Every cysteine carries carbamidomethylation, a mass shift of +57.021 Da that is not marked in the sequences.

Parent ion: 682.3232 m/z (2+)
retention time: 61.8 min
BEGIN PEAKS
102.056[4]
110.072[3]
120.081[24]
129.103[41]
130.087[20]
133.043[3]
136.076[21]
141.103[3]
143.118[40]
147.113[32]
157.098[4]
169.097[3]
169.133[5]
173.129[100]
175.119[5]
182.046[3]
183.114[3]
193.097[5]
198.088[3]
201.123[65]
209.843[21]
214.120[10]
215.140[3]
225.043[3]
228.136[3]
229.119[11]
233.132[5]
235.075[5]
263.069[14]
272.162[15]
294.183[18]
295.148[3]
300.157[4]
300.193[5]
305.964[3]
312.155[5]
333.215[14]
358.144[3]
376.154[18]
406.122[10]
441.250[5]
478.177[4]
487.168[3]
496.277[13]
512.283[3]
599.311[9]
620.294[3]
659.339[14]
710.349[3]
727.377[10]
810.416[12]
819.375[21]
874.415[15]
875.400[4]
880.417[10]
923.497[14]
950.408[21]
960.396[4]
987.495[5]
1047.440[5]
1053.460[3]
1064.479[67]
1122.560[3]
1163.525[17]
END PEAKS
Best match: SLVNMCYYSVK
Confidence: 99%
Modified residues: only the fixed ones | Elemental formula: C60H94N14O18S2 | Error: +0.5 ppm | Explained intensity: 50% | Backbone bonds with an ion: 8 of 10 | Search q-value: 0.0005 | Protein: Synthetase (CD630_14030, Q18BS4) | Position in protein: 408-418
Ion assignments:
173.129  a2
201.123  b2
129.103  y1-H2O
147.113  y1
819.375  y6
136.076  immonium Y
950.408  y7
130.087  y1-NH3
1163.525  y9
333.215  y3
659.339  y5
496.277  y4
214.120  int VN
406.122  int NMC
1047.440  y8-NH3
300.193  b3
133.043  immonium C(cam)
183.114  b2-H2O
487.168  int CYY

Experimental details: The sample under study is from Clostridioides difficile 630. Sample details: strain: 630; material: spores; extract: total spore proteins, urea 8 M. Cleaved with trypsin. Instrument and fragmentation method: Q Exactive HF, HCD.